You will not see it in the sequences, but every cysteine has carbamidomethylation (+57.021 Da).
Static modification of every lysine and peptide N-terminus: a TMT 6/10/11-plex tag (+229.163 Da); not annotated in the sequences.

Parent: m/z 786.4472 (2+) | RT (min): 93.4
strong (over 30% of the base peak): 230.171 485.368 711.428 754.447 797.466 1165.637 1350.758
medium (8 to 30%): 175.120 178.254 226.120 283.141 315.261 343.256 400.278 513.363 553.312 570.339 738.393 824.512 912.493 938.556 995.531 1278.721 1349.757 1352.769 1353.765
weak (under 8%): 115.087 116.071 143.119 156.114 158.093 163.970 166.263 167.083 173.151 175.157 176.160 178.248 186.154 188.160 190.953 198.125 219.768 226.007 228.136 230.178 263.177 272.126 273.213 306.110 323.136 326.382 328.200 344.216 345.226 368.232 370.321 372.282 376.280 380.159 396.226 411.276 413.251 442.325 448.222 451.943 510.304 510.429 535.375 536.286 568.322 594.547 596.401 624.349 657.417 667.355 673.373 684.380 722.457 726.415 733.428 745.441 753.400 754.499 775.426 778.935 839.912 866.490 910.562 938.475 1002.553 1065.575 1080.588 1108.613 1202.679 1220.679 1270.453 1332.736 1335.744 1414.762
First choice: LGIM[+15.9949]DLNPQGLR - secure
Modified residues: oxidation on M4 | Explained intensity: 62% | Bonds covered: 9 of 11 | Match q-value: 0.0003 | Source protein: Dipeptidase (Dhaf_2770, B8FX75) | Precursor neutral mass: 1570.880 Da | Peptide ends: one end was not made by the enzyme | Residues the ladder does not order: P8-Q9, G10-L11
Ions assigned: 175.12 is y1, 345.23 is y3, 570.34 is y5, 684.38 is y6, 797.47 is y7, 912.49 is y8, 343.26 is b1, 400.28 is b2, 513.36 is b3, 775.43 is b5, 1002.55 is b7, 158.09 is y1-17, 328.20 is y3-17, 553.31 is y5-17, 667.36 is y6-17, 995.53 is y9-64, 1108.61 is y10-64, 1165.64 is y11-64, 596.40 is b4-64, 711.43 is b5-64, 824.51 is b6-64, 938.56 is b7-64, 315.26 is a1, 372.28 is a2, 485.37 is a3, 754.45 is prec-64^2+, 283.14 is PQG internal, 396.23 is PQGL internal, 230.17 is whole tag

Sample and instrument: Sample origin: Desulfitobacterium hafniense DCB-2. Experimental condition: strain: DCB-2; material: cells; extract: OFF-Gel peptide fraction; fraction: 07. Proteolytic enzyme: trypsin. MS instrument: Orbitrap Fusion Lumos | fragmentation: HCD.